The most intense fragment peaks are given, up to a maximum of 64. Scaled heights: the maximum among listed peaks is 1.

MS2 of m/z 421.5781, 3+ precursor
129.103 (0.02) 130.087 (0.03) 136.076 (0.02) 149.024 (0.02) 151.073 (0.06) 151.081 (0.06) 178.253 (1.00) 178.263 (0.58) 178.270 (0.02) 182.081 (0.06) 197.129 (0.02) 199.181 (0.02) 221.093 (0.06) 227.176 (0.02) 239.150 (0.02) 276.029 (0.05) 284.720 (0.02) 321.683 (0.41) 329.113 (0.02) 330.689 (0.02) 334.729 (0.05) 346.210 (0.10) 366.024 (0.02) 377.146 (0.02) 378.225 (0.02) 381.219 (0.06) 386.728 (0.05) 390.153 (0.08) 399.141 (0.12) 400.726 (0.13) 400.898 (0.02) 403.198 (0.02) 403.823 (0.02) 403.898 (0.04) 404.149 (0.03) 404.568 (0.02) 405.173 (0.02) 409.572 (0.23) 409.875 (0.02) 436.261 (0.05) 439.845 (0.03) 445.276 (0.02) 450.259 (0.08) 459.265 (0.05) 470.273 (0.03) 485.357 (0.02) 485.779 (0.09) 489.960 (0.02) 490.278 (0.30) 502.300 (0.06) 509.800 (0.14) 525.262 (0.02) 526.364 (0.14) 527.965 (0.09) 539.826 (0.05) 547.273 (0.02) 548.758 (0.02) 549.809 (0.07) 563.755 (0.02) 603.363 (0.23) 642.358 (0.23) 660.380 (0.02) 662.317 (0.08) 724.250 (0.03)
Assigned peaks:
346.210 y3 +AQK
445.276 y4 +V
502.300 y5 +G
490.278 b4
603.363 b5 +L
660.380 b6 +G
381.219 b7^2+ +T
459.265 b9^2+ +GV
129.103 y1-H2O
130.087 y1-NH3
642.358 y7-H2O
321.683 y7-H2O^2+
378.225 y8-H2O^2+
400.726 b8-H2O^2+
450.259 b9-H2O^2+
485.779 b10-H2O^2+
549.809 b11-H2O^2+
136.076 imm(Y)
Putative IDs:
#1 RLYGLGTGVAQK: very strong
Mods: none; Mass error: -1.4 ppm; Intensity explained: 35%; Bonds covered: 6 of 11; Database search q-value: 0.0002; Protein's organism: Homo sapiens; Observed mass: 1261.712 Da; Stretches of unproven order: R1-G4, A10-K12

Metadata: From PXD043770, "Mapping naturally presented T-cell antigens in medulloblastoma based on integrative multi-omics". Sample origin: Homo sapiens. No protease digestion was performed before the peptides were measured. The measurements used Orbitrap Fusion Lumos as the mass spectrometer and CID for fragmentation.